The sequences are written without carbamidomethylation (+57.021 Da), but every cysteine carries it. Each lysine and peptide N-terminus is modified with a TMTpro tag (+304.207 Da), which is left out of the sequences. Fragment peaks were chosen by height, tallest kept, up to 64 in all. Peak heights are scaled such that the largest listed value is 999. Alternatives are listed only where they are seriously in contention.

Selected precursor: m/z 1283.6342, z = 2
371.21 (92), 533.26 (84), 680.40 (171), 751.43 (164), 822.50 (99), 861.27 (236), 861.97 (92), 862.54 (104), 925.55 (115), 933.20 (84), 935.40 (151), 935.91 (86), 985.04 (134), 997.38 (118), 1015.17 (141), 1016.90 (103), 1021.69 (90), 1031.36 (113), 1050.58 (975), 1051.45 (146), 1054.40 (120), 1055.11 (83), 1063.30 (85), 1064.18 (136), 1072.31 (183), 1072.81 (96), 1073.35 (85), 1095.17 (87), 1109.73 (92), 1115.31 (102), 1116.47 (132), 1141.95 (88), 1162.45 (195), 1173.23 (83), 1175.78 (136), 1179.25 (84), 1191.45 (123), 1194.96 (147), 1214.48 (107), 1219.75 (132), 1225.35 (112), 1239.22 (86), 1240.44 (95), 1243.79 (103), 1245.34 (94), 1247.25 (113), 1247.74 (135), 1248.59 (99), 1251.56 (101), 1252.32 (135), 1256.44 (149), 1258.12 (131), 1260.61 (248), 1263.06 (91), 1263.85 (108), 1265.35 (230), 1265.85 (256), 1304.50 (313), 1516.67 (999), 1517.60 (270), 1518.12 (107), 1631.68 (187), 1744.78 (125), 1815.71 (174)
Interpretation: DLFAALDPDLWQSSGCDPVR (confidence 90%)
Chemical formula: C107[13C]7H173N27[15N]2O36S | Theoretical neutral mass: 2565.2494 Da | Explained intensity: 39% | Cleavages seen: 9 of 19 | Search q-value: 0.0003 | Source protein: glycogen phosphorylase (KY5_5584, A0A291QG66) | Location: 37-56 | Taxon: Streptomyces formicae | Observed mass: 2565.254 Da | Stretches of unproven order: D1-L2, P8-D9, W11-D17, P18-R20
Matched peaks:
- y3, 371.21
- y10, 1191.45
- y11, 1304.50
- y13, 1516.67
- y14, 1631.68
- y15, 1744.78
- y16, 1815.71
- b2, 533.26
- b3, 680.40
- b4, 751.43
- b5, 822.50
- b7, 1050.58
- b7 13C, 1051.45
- y13 13C, 1517.60

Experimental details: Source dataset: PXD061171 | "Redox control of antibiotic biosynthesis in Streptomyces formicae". Origin (species): Streptomyces formicae. The sample: material: whole-cell biomass; medium: SFM agar; time: 5 days growth. Enzyme: trypsin. Recorded with CID fragmentation (instrument: Orbitrap Eclipse). MS2 resolution: low (0.5 m/z tolerance).